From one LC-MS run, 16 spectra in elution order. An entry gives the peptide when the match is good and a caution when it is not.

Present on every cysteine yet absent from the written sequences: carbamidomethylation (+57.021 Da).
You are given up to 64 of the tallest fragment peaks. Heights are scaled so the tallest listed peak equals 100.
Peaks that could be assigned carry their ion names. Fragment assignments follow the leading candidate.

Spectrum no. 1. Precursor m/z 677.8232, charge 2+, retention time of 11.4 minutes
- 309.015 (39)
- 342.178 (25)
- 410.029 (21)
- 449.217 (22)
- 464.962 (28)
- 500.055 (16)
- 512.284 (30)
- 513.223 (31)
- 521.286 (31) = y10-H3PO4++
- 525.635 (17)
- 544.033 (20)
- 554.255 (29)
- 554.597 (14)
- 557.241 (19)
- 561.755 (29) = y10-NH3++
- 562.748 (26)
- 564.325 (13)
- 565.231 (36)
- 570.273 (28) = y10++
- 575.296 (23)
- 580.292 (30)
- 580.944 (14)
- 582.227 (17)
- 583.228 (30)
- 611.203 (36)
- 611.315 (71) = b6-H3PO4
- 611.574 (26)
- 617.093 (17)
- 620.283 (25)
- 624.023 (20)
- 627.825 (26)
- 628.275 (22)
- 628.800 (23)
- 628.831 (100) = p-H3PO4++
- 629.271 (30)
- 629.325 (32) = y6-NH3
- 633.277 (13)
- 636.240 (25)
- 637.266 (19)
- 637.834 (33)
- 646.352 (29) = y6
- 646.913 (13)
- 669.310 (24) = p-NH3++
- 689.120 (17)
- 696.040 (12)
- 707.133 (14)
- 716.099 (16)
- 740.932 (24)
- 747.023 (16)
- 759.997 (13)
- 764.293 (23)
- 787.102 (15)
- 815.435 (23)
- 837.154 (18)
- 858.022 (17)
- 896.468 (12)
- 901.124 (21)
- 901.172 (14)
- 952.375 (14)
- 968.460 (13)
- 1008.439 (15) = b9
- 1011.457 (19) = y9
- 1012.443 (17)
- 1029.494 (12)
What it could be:
  TNKPS(+79.97)TPTTATR	45%
  TNKPST(+79.97)PTTATR	40%
  other	15%

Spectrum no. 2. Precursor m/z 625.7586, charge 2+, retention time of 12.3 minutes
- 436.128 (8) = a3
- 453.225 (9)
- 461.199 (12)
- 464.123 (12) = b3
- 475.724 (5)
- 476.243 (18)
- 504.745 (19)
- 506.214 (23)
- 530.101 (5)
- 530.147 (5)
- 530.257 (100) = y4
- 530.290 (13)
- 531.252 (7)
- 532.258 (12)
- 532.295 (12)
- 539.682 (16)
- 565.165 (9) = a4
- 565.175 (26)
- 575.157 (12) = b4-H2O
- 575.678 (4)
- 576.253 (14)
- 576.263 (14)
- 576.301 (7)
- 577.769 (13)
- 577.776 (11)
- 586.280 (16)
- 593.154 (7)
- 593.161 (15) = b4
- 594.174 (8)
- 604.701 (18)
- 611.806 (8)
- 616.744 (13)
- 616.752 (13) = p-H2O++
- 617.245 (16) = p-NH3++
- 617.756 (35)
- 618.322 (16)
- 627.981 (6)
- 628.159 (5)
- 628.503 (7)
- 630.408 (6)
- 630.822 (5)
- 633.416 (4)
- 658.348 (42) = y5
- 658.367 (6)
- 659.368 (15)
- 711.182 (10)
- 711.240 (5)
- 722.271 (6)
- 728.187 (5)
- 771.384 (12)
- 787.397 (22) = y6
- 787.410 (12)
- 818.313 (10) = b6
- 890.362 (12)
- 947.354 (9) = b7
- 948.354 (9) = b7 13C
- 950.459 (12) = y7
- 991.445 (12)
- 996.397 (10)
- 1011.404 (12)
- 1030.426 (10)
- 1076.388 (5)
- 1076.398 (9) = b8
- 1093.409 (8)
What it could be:
  Y(+79.97)GYEKPEER	95%

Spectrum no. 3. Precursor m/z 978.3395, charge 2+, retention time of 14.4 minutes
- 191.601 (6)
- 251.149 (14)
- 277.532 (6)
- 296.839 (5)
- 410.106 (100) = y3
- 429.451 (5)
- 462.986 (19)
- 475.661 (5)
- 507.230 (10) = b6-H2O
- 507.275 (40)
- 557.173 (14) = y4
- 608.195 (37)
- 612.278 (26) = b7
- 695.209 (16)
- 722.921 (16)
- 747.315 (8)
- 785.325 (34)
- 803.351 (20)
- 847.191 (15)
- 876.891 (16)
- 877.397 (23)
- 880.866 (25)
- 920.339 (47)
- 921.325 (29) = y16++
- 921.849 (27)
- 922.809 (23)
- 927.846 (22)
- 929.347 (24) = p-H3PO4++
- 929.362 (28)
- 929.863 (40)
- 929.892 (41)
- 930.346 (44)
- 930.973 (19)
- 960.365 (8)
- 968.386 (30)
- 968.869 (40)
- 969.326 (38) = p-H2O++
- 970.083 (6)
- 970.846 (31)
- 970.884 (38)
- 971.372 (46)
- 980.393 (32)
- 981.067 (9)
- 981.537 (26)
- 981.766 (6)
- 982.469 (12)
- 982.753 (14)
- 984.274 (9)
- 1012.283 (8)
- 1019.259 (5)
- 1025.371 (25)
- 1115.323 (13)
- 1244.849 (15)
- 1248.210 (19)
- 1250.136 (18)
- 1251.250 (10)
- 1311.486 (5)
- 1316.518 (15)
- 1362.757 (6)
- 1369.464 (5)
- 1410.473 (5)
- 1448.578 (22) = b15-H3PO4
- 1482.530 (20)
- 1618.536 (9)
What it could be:
  GGHSSVSTES(+79.97)ESSSFHS(+79.97)S	20%
  GGHSSVSTESES(+79.97)SSFHS(+79.97)S	15%
  GGHSSVSTESESSS(+79.97)FHS(+79.97)S	10%
  GGHSSVSTESESS(+79.97)SFHS(+79.97)S	5%
  other	50%

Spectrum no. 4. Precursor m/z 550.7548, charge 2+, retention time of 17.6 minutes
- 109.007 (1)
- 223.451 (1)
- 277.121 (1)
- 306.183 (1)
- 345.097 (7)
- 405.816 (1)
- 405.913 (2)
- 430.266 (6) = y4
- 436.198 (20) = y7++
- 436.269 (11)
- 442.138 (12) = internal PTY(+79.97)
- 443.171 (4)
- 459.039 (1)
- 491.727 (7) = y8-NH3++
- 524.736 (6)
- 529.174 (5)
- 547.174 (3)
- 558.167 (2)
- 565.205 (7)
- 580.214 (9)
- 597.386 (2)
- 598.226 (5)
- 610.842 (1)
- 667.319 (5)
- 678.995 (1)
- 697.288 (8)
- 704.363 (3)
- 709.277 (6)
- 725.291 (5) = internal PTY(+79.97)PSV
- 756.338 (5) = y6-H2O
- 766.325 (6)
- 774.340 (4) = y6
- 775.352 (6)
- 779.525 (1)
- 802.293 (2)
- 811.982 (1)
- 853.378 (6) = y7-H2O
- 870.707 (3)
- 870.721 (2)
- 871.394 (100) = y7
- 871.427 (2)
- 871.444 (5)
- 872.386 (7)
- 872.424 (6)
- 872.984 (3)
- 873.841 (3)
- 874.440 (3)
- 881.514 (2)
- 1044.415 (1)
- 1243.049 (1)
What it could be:
  TQPTY(+79.97)PSVK	75%
  other	25%

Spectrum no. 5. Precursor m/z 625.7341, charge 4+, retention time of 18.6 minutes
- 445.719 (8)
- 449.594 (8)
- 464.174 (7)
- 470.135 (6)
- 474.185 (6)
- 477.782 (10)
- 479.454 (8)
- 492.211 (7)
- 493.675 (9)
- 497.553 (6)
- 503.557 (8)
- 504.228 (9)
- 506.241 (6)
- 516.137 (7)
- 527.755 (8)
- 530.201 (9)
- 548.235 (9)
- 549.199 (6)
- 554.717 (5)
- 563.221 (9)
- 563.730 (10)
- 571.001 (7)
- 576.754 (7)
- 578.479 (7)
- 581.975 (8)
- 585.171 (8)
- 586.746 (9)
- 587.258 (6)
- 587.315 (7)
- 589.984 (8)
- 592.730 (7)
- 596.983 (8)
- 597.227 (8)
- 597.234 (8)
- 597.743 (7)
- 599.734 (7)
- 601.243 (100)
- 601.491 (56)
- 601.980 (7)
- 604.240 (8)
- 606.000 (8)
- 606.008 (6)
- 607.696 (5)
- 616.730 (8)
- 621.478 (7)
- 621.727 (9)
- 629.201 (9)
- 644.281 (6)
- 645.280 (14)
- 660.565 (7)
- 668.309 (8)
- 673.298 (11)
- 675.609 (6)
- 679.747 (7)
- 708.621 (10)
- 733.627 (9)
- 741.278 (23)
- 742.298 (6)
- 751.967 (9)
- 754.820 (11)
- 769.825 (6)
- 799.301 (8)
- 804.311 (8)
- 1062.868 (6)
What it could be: unassigned

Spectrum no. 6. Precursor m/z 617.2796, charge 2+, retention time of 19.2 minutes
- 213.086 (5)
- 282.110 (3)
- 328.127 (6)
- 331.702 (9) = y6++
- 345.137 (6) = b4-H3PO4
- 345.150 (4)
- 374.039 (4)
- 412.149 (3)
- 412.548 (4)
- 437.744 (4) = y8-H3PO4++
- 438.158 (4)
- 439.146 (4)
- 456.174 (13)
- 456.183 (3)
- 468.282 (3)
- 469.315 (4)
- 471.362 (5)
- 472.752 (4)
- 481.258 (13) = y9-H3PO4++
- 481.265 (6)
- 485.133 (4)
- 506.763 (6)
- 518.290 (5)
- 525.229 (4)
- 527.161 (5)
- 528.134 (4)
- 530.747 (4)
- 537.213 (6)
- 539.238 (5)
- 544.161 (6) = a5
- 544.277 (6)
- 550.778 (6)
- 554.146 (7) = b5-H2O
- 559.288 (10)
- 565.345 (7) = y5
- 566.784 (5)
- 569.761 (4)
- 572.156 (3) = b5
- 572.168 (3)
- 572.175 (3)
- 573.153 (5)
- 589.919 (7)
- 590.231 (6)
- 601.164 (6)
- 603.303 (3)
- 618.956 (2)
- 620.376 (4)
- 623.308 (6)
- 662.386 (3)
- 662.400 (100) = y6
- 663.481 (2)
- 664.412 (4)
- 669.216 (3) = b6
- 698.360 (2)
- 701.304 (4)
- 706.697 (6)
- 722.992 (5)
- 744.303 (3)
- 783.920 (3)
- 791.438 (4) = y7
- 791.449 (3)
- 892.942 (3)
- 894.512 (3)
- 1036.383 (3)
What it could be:
  SSST(+79.97)EPPPPVR	55%
  SSS(+79.97)TEPPPPVR	40%

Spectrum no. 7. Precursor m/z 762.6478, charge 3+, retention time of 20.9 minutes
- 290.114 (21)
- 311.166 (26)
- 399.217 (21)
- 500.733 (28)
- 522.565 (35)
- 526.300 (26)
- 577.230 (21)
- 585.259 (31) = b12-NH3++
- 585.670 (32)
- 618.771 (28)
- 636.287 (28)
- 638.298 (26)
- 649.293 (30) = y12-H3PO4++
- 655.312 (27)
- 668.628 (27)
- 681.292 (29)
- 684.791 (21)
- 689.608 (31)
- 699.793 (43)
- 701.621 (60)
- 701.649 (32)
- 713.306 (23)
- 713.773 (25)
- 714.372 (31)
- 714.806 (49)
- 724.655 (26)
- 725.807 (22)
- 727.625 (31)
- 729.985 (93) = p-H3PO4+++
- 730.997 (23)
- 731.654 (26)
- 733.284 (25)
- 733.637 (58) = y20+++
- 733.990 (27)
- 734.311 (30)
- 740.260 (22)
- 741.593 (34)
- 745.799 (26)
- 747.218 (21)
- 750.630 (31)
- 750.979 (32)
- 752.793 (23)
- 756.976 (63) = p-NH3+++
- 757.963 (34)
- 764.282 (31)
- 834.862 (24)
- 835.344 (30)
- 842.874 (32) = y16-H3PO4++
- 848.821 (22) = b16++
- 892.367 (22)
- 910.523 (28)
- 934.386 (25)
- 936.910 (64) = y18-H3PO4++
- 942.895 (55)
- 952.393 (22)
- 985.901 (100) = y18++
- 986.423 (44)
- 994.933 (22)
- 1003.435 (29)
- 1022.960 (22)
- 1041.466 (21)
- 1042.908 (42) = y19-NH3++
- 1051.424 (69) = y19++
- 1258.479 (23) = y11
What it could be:
  SPMSTNSSVHTGS(+79.97)DVEQDAEK	75%
  SPMSTNSSVHT(+79.97)GSDVEQDAEK	15%

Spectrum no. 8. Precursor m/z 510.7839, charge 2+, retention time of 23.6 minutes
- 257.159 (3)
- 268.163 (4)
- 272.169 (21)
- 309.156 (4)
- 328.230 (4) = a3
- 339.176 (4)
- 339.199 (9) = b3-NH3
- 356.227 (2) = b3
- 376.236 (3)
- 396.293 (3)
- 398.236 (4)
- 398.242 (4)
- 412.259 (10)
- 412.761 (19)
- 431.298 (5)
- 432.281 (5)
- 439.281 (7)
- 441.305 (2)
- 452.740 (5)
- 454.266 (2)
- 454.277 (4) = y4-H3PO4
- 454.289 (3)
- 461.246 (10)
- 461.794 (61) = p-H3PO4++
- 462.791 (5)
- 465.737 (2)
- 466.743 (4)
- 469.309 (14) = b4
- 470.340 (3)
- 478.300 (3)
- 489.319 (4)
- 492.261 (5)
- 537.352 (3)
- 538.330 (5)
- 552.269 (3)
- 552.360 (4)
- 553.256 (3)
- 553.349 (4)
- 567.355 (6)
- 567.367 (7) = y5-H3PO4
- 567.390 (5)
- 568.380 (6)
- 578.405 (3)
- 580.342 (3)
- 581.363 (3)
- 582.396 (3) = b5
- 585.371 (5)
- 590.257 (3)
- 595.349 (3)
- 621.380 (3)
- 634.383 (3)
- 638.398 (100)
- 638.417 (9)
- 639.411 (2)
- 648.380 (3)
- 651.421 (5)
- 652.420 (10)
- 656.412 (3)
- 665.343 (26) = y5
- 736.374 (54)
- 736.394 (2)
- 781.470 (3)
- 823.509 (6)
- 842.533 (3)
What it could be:
  KVQLLPS(+79.97)R	60%
  VKQLLPS(+79.97)R	20%
  other	20%

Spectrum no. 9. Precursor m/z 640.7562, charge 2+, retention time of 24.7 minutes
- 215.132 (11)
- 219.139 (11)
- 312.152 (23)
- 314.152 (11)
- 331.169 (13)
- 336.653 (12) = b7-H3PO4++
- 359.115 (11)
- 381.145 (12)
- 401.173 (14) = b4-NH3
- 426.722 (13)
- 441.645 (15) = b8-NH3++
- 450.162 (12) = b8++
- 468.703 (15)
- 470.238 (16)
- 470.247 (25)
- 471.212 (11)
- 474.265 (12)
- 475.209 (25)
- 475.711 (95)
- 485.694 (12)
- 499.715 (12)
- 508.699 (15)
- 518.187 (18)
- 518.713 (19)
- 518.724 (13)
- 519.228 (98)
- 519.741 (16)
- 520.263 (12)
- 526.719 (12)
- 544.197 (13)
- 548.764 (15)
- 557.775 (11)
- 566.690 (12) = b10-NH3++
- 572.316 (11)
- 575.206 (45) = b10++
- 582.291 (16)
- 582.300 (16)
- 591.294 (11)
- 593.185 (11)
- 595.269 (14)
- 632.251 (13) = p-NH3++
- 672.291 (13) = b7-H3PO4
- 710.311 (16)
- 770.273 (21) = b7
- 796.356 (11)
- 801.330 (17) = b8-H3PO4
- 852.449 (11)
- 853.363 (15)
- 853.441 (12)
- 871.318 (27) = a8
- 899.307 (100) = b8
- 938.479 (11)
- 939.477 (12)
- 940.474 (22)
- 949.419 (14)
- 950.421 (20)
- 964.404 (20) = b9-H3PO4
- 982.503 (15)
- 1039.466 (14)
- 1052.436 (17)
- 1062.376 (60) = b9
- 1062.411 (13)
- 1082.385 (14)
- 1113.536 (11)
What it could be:
  KSDSS(+79.97)GQEYSL	35%
  KSDS(+79.97)SGQEYSL	35%
  KS(+79.97)DSSGQEYSL	15%

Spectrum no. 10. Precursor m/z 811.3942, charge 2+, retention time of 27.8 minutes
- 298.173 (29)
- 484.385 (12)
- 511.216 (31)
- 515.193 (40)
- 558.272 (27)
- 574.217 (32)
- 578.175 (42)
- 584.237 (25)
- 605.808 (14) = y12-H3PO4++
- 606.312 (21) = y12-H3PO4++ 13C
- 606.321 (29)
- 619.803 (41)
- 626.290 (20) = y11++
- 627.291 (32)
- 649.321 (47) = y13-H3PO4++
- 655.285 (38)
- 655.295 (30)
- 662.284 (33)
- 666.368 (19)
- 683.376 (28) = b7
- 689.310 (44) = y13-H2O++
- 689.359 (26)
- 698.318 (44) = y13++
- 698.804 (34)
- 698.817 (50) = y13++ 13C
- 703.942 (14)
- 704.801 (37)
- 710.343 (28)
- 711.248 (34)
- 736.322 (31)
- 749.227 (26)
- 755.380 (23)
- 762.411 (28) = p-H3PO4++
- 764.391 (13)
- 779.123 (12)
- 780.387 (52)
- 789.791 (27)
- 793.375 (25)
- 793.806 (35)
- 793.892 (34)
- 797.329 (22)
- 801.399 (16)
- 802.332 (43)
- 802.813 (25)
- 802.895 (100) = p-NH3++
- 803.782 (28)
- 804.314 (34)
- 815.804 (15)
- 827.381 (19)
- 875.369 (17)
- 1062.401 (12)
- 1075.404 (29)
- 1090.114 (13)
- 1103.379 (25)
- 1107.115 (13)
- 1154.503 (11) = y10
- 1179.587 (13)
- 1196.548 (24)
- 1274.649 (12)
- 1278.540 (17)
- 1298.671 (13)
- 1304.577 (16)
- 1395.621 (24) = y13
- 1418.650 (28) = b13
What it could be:
  LLSGPSQES(+79.97)PQTLGK	90%

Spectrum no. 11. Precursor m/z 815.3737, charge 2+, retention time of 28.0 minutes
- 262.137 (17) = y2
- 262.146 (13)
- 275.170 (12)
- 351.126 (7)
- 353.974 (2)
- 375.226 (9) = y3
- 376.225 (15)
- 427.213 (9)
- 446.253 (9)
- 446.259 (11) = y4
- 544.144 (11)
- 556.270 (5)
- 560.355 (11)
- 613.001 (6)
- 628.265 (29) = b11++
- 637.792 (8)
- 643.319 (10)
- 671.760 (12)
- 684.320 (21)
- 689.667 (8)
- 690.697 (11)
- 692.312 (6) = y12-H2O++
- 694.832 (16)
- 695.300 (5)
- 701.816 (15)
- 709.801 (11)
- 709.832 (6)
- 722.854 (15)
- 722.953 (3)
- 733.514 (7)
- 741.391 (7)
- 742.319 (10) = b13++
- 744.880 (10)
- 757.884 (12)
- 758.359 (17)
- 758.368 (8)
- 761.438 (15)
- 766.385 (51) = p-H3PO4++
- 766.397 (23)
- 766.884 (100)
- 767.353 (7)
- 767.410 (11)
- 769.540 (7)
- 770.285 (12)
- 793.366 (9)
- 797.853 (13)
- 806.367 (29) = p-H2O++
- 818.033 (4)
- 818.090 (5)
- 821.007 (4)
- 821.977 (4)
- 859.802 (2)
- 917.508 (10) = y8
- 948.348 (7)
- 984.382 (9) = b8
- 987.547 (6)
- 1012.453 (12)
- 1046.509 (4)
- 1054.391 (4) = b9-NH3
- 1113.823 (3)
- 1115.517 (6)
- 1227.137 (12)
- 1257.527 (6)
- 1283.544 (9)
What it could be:
  DLESTS(+79.97)RDSLALDK	45%
  DLES(+79.97)TSRDSLALDK	35%
  DLEST(+79.97)SRDSLALDK	10%

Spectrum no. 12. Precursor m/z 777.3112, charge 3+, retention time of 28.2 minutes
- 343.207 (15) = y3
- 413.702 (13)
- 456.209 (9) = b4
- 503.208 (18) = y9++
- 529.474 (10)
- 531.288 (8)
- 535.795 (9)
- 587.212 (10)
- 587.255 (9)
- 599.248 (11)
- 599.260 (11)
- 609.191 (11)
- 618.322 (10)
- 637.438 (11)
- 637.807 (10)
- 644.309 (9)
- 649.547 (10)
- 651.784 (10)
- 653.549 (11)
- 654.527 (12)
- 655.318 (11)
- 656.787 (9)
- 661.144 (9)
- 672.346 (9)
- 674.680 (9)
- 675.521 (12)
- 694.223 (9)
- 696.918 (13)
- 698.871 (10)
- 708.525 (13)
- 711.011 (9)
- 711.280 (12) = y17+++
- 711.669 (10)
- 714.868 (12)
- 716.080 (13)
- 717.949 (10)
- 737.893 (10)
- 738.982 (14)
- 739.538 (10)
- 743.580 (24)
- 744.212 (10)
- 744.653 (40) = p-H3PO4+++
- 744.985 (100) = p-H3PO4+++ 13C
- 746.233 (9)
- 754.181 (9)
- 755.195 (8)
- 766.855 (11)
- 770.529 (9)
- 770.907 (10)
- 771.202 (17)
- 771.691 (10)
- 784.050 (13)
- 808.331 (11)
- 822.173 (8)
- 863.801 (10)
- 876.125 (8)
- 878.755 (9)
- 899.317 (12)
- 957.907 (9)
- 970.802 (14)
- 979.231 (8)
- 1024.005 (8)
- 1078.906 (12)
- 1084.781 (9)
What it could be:
  TPEQYYQTFS(+79.97)PSSSHS(+79.97)PAR	15%
  TPEQYYQTFS(+79.97)PSSS(+79.97)HSPAR	5%
  TPEQYY(+79.97)QTFSPSSSHS(+79.97)PAR	5%
  other	75%

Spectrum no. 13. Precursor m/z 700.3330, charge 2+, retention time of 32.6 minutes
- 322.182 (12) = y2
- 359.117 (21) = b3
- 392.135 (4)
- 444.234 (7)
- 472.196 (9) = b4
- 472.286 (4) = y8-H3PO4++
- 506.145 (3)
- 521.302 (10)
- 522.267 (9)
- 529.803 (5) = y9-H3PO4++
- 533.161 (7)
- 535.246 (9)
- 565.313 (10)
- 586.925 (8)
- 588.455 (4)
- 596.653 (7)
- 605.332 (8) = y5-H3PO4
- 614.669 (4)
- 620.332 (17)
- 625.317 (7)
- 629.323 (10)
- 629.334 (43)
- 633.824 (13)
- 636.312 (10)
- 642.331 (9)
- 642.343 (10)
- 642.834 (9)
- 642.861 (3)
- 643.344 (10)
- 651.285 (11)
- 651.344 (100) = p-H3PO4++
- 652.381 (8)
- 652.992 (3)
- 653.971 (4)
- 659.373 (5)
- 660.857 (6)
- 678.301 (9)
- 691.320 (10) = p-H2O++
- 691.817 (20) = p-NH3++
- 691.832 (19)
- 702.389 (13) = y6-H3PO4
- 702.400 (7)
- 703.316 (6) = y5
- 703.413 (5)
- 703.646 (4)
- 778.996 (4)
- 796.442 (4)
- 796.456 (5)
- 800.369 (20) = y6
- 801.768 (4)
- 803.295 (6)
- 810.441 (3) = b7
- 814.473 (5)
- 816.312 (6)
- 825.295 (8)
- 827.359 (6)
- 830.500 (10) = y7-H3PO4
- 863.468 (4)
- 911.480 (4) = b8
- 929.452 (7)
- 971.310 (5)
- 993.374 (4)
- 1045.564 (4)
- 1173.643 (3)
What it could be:
  ENDIKPLTS(+79.97)FR	95%

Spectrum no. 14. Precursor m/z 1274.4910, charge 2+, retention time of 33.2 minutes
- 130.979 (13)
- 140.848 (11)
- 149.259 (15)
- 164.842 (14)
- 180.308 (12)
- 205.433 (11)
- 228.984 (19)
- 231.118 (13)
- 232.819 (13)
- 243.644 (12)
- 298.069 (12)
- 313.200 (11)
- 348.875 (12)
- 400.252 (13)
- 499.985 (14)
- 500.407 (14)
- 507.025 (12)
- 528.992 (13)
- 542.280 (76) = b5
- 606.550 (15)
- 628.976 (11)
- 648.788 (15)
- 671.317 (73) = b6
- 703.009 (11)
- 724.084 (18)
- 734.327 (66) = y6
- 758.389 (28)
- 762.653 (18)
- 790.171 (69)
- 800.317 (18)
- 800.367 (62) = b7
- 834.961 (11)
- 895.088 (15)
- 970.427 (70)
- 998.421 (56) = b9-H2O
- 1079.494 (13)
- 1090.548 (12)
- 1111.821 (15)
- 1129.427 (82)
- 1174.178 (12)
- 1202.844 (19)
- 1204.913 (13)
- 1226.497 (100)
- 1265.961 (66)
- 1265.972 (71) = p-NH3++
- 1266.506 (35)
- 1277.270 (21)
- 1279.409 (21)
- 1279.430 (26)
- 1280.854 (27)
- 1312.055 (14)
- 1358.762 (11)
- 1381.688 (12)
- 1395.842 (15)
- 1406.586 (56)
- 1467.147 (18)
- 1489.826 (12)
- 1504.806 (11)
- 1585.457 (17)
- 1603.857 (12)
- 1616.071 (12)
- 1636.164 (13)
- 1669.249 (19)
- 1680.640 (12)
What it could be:
  LADLEEESESWDNS(+79.97)EAEEEEK	40%
  LADLEEESES(+79.97)WDNSEAEEEEK	10%
  other	50%

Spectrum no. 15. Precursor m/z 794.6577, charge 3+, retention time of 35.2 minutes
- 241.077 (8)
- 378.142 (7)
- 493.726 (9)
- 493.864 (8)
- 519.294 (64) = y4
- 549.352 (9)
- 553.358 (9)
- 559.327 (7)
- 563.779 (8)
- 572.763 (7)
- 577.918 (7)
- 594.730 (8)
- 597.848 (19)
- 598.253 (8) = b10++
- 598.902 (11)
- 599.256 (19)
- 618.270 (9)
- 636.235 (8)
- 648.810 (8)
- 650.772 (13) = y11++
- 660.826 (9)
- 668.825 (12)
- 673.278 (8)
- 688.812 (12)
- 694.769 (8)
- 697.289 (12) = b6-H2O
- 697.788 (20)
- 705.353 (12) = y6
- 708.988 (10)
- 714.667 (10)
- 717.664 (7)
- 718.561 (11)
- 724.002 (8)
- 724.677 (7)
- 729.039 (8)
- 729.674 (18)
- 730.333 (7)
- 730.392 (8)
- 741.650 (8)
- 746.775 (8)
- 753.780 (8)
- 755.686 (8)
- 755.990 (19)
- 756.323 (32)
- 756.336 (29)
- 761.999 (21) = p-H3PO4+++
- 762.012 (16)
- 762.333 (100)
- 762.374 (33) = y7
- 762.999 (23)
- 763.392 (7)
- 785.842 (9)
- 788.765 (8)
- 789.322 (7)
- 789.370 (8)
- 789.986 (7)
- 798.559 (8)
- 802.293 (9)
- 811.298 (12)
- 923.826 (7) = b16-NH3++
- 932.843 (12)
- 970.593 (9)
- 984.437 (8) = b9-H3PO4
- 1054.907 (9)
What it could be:
  QDKPMDTS(+79.97)VLS(+79.97)EEGGEPFQK	55%
  QDKPMDT(+79.97)SVLS(+79.97)EEGGEPFQK	35%

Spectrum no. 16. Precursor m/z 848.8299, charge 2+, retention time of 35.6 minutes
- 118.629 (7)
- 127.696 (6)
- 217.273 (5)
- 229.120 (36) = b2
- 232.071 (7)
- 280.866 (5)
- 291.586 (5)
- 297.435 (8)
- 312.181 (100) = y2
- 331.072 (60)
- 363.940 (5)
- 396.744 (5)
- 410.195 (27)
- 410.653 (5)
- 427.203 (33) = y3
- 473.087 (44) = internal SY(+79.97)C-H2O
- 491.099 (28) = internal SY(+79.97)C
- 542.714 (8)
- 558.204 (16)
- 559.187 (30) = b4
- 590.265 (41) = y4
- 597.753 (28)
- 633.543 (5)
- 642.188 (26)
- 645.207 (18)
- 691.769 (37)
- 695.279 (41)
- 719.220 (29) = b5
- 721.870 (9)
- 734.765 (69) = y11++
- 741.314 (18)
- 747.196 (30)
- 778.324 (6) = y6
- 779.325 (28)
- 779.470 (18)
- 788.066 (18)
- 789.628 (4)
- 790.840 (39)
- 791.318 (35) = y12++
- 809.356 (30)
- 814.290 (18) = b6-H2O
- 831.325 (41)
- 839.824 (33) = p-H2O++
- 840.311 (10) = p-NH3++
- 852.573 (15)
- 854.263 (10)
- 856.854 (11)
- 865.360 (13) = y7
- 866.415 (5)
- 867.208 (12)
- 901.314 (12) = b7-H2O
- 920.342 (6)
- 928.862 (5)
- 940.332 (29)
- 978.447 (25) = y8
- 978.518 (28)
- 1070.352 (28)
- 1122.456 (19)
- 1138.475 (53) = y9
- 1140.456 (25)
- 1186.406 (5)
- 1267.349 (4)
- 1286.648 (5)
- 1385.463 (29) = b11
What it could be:
  DLSY(+79.97)CLSGMYDHR	99%

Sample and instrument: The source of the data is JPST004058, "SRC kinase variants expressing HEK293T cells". The specimen is from Homo sapiens. Sample details: strain: HEK293T; material: cell lysate; extract: TiO2 phosphopeptide enrichment. Digestion of the proteins employed trypsin.